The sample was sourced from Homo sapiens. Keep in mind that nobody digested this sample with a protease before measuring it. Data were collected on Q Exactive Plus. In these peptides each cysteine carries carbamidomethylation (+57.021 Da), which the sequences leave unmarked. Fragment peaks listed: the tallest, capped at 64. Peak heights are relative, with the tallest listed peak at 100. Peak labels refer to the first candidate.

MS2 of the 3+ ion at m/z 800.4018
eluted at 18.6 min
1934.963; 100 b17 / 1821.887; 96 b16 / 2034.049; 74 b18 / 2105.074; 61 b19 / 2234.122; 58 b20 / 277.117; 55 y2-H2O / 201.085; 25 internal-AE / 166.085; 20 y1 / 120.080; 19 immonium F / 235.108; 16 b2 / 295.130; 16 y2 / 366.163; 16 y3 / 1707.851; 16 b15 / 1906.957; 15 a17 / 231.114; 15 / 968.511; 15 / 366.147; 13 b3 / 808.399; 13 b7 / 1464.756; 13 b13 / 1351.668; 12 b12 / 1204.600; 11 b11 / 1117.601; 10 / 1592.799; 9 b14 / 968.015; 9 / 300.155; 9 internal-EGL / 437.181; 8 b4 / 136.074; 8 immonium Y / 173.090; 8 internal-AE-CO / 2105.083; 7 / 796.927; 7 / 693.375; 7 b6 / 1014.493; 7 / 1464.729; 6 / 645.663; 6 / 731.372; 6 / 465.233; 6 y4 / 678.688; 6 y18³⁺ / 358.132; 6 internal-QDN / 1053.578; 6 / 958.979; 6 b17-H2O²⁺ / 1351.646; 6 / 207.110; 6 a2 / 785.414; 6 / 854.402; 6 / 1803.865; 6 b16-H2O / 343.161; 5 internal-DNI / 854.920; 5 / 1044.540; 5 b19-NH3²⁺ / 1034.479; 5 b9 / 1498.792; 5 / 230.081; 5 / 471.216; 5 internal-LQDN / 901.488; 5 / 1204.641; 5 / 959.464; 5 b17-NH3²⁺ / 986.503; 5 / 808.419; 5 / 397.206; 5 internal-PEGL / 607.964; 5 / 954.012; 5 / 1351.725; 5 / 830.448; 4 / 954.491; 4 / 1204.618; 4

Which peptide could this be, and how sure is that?
1. YAMAKKDPEGLFLQDNIVAEF: confident